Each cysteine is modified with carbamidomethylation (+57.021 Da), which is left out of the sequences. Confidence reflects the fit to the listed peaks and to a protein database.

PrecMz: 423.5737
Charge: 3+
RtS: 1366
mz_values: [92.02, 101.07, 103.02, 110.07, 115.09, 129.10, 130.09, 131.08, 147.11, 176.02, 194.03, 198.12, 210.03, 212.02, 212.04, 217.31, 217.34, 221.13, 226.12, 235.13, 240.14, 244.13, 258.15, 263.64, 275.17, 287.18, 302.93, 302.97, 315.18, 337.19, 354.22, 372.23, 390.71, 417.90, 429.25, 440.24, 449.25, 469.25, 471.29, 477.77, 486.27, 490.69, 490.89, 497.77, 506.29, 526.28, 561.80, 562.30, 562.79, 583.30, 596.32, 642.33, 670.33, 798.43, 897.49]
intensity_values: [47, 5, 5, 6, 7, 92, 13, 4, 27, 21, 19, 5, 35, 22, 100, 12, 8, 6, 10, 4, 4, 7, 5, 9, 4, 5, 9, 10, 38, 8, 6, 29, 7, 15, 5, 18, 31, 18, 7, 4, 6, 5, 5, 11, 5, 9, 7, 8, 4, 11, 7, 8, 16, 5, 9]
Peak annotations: 147.11 = y1, 275.17 = y2, 372.23 = y3, 471.29 = y4, 429.25 = y9^2, 477.77 = y10^2, 315.18 = b3, 469.25 = b5, 235.13 = b5^2, 526.28 = b6, 263.64 = b6^2, 583.30 = b7, 670.33 = b8, 798.43 = b9, 897.49 = b10, 449.25 = b10^2, 497.77 = b11^2, 561.80 = b12^2, 129.10 = y1-H2O, 130.09 = y1-NH3, 258.15 = y2-NH3, 354.22 = y3-H2O, 390.71 = b9-H2O^2, 440.24 = b10-H2O^2, 287.18 = a3, 642.33 = a8, 417.90 = p-NH3^3, 226.12 = int(APG), 101.07 = immonium Q, 562.30 = b12^2 isotope
Candidates:
1) RSAPGGGSKVPQK (very high)
Modifications: none; Calculated mass: 1267.6997 Da; Precursor error: -0.3 ppm; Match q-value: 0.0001; From protein: Nucleophosmin (NPM1, P06748); Organism: Homo sapiens; Measured neutral mass: 1267.699 Da; Stretches of unproven order: R1-A3

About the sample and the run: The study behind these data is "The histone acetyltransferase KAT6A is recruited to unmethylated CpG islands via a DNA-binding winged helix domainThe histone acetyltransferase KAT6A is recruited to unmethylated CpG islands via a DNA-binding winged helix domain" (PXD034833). Sample: Homo sapiens. Recorded for this sample: strain: HEK293; material: cells; extract: FLAG immunoprecipitation. enzyme=trypsin. The spectra come from Q Exactive HF, and fragmentation was by HCD.